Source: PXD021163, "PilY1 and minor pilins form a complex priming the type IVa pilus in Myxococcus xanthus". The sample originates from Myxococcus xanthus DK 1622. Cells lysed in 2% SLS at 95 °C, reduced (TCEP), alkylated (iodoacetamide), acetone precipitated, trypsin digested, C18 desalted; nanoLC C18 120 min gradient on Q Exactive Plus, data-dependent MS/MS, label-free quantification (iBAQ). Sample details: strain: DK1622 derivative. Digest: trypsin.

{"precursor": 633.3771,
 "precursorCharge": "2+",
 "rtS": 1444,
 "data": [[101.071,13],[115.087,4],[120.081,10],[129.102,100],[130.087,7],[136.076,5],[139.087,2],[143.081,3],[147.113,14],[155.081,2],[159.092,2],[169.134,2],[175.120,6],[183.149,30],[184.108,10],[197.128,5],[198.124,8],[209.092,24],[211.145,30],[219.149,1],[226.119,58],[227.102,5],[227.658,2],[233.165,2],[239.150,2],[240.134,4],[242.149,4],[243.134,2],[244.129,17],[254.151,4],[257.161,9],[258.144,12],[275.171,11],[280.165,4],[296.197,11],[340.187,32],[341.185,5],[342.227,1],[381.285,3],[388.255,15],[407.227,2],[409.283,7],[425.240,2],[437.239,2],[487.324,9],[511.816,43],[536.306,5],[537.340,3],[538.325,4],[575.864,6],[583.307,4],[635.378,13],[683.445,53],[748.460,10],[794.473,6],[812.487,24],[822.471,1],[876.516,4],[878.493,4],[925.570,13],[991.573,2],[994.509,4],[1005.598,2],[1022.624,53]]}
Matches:
  DKPLEPVVIQK (0.99)
Modifications: none
Formula: C58H100N14O17
Calculated mass: 1264.7391 Da
Order not fixed by the main ion series: P6-V7
Fragment ions:
Imm-Q 101.071
y1-H2O 129.102
y1-NH3 130.087
y1 147.113
int(PV-CO) 169.134
int(PL-CO) 183.149
int(PV) 197.128
int(PL) 211.145
b2-H2O 226.119
b2-NH3 227.102
int(IQ) 242.149
int(LE) 243.134
b2 244.129
y2-H2O 257.161
y2-NH3 258.144
y2 275.171
int(PVV) 296.197
int(PLE) 340.187
b3 341.185
y6^2+ 342.227
y3 388.255
int(PVVI) 409.283
int(EPVV) 425.240
b4-NH3 437.239
y4 487.324
y9^2+ 511.816
int(PLEPV) 536.306
int(PVVIQ) 537.340
y10^2+ 575.864
b5 583.307
int(PLEPVV) 635.378
y6 683.445
y7-H2O 794.473
y7 812.487
b8 878.493
y8 925.570
b9 991.573
y9-NH3 1005.598
y9 1022.624